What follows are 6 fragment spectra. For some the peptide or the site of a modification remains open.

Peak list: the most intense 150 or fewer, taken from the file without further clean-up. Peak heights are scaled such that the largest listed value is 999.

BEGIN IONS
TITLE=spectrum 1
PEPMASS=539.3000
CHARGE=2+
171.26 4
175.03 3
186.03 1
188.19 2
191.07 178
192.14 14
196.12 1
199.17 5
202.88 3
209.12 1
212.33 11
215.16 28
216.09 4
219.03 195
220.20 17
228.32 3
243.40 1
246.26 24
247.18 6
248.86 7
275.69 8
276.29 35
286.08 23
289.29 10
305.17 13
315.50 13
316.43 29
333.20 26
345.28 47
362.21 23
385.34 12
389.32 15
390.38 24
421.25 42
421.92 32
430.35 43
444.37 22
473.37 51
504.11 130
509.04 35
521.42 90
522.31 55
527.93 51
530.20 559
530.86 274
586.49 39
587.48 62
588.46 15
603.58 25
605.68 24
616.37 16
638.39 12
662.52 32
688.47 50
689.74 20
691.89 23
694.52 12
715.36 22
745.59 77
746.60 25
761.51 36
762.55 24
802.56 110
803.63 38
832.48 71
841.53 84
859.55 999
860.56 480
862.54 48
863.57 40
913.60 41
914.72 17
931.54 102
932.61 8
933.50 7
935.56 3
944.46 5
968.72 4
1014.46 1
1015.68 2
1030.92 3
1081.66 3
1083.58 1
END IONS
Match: AFGGGTE[+14.0157]VVVK, 90%
Mods: methylation on E7
Explained intensity: 75%
Bonds covered: 10 of 10
Precursor neutral mass: 1076.585 Da
Annotated peaks: 191.07 a2, 219.03 b2, 246.26 y2, 276.29 b3, 333.20 b4, 345.28 y3, 362.21 a5, 390.38 b5, 430.35 y9++, 444.37 y4, 473.37 b6-H2O, 504.11 y10++, 530.20 precursor-H2O++, 587.48 y5, 588.46 y5 isotope, 688.47 y6, 715.36 b8-H2O, 745.59 y7, 746.60 y7 isotope, 802.56 y8, 803.63 y8 isotope, 832.48 b9, 841.53 y9-H2O, 859.55 y9, 860.56 y9 isotope, 913.60 b10-H2O, 914.72 b10-H2O isotope, 931.54 b10, 932.61 b10 isotope

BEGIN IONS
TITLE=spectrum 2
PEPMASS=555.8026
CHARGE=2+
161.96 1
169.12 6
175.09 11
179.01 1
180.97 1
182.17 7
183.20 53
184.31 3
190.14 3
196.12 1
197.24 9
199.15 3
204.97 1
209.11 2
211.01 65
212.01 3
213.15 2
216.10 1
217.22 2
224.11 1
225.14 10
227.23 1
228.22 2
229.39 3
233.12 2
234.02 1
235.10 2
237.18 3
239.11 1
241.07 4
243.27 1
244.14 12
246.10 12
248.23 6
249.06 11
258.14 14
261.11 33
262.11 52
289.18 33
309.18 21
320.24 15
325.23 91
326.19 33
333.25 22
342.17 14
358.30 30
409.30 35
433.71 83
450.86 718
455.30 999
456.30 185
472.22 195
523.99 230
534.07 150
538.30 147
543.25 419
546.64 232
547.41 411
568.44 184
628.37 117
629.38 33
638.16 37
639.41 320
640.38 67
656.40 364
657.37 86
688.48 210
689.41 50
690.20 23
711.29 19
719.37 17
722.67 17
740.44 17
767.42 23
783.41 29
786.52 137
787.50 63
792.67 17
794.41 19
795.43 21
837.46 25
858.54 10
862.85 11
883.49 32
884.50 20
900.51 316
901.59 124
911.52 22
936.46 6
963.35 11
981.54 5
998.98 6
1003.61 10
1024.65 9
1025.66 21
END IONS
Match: [+26.0157]-ALNM[+15.9949]AIPGGPK, 90%
Mods: an acetaldehyde adduct on the N-terminus and oxidation on M4
Explained intensity: 69%
Bonds covered: 6 of 10
Precursor neutral mass: 1109.591 Da
Annotated peaks: 183.20 a2, 325.23 b3, 358.30 y4, 450.86 y9++, 455.30 y5, 456.30 y5 isotope, 472.22 b4, 543.25 b5, 546.64 precursor-H2O++, 568.44 y6, 628.37 a6, 639.41 y7, 640.38 y7 isotope, 656.40 b6, 657.37 b6 isotope, 786.52 y8, 787.50 y8 isotope, 883.49 y9-NH3, 884.50 y9-NH3 isotope, 900.51 y9, 901.59 y9 isotope

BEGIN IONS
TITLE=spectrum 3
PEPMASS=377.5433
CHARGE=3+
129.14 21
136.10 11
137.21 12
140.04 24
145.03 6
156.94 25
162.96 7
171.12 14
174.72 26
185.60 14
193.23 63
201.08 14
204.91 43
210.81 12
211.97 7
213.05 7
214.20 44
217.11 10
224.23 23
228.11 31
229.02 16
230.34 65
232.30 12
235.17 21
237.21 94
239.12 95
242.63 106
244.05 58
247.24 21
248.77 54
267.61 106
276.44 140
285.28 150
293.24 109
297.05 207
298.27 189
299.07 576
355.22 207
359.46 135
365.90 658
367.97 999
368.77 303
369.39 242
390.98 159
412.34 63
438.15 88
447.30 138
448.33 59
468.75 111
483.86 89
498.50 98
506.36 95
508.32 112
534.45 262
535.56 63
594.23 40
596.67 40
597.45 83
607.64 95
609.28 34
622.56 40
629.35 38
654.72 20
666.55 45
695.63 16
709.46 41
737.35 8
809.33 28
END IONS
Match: none found
Precursor neutral mass: 1129.608 Da

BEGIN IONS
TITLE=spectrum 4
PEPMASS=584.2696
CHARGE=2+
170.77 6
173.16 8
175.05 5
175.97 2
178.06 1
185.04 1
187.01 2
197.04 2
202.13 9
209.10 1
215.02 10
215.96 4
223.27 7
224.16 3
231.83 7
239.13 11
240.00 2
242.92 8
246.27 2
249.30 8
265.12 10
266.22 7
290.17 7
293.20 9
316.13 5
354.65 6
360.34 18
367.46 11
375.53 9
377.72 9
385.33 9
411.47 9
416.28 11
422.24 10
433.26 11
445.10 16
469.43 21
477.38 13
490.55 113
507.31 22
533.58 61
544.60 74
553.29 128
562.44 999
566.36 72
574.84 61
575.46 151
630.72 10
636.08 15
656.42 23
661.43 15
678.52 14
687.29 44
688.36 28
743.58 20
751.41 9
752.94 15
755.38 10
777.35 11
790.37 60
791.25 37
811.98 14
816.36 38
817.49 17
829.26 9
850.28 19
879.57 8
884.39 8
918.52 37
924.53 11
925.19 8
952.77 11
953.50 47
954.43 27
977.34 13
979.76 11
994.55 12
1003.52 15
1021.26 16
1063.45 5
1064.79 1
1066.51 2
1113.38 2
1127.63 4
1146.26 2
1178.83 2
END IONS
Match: [+26.0157]-TSYEEFTHK, 25%
Precursor neutral mass: 1166.525 Da
Annotated peaks: 507.31 b4, 575.46 precursor-H2O++, 790.37 y6, 791.25 y6 isotope, 953.50 y7, 954.43 y7 isotope

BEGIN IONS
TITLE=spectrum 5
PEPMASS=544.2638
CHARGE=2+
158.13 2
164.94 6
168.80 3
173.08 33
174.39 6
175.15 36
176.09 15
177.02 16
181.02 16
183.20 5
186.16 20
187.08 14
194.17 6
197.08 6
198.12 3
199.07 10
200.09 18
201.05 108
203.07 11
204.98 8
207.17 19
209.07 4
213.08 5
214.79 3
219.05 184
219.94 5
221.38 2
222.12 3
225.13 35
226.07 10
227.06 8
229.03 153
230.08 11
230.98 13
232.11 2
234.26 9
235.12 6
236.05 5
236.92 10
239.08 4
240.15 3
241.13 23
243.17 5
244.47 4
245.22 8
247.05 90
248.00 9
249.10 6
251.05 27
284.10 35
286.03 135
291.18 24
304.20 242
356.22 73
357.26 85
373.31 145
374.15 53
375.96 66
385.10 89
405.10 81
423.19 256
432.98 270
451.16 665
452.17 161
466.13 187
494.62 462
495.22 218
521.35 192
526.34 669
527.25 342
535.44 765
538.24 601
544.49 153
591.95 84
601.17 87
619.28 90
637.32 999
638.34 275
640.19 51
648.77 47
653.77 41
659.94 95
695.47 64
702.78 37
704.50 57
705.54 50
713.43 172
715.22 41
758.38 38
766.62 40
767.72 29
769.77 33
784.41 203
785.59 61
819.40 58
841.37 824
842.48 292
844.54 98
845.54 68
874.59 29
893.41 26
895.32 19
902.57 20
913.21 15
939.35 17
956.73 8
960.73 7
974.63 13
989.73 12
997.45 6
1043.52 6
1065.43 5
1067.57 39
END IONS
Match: [+42.0106]-GFGFVSFER, 85%
Mods: acetylation on the N-terminus
Explained intensity: 56%
Bonds covered: 5 of 8
Precursor neutral mass: 1086.513 Da
Annotated peaks: 175.15 y1, 219.05 a2, 229.03 b2-H2O, 247.05 b2, 286.03 b3-H2O, 304.20 y2 or b3, 423.19 a4, 451.16 b4 or y3, 494.62 y8++, 535.44 precursor-H2O++, 538.24 y4, 619.28 b6-H2O or y5-H2O, 637.32 y5, 638.34 y5 isotope, 784.41 y6 or b7, 841.37 y7, 842.48 y7 isotope

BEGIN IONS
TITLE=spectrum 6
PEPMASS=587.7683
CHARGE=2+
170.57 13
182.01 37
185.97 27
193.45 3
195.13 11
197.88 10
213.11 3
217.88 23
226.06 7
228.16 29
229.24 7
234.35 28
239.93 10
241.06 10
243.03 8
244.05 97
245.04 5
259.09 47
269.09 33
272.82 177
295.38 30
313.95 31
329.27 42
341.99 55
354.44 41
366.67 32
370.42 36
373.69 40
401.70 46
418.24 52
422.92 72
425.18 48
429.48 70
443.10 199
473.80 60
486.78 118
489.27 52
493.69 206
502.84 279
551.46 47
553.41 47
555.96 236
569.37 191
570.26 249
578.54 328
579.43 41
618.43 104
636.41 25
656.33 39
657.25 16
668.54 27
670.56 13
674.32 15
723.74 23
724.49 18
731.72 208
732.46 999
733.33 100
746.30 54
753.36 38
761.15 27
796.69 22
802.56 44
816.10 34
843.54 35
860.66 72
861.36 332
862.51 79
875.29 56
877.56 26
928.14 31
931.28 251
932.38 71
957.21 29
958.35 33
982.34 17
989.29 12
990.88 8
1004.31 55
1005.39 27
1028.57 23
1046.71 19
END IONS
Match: GLE[+14.0157]EPEM[+15.9949]DPK, 80%
Precursor neutral mass: 1173.522 Da
Annotated peaks: 244.05 y2, 366.67 y6++, 425.18 b4-H2O, 443.10 b4, 493.69 y8-H2O++, 502.84 y8++, 578.54 precursor-H2O++, 732.46 y6, 733.33 y6 isotope, 861.36 y7, 862.51 y7 isotope, 931.28 b8, 932.38 b8 isotope, 1004.31 y8, 1005.39 y8 isotope

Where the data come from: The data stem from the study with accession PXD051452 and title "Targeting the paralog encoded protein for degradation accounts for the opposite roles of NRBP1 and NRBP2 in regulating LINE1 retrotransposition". Sample origin: Homo sapiens. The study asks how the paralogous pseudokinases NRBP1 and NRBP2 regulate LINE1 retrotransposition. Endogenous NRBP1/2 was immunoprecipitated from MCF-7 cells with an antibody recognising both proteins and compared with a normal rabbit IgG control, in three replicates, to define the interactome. The peptides result from digestion with trypsin. MS2 resolution: low (0.5 m/z tolerance).